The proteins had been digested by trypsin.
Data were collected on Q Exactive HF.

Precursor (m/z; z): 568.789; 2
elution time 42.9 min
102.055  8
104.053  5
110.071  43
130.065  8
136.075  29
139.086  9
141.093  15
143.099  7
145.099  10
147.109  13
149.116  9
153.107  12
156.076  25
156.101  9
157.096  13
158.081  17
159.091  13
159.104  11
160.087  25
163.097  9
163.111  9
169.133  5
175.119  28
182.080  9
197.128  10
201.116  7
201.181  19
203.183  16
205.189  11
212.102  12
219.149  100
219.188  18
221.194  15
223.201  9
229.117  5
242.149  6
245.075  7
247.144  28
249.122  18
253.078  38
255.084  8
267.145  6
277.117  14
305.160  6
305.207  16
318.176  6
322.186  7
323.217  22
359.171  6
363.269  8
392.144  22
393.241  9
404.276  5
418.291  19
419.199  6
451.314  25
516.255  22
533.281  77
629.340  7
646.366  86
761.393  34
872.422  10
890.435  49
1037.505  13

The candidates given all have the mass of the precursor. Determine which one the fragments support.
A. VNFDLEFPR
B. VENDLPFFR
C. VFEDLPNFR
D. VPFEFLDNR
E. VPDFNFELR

VFEDLPNFR, listed as C. b and y ions matched in the spectrum: 2 for A, 4 for B, 9 for C, 3 for D and 3 for E.

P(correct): 0.99
Identified fragments:
| m/z | ion |
|---|---|
| 219.149 | a2 |
| 646.366 | y5 |
| 533.281 | y4 |
| 890.435 | y7 |
| 761.393 | y6 |
| 175.119 | y1 |
| 247.144 | b2 |
| 516.255 | y4-NH3 |
| 392.144 | FED internal |
| 249.122 | FE-CO internal |
| 277.117 | FE internal |
| 1037.505 | y8 |
| 212.102 | PN internal |
| 872.422 | y7-H2O |
| 102.055 | imm. E |
| 245.075 | ED internal |
| 322.186 | y2 |
| 629.340 | y5-NH3 |
| 305.160 | y2-NH3 |
| 419.199 | y3-NH3 |
| 359.171 | PNF internal |
| 267.145 | y4^2 |
| 229.117 | DL internal |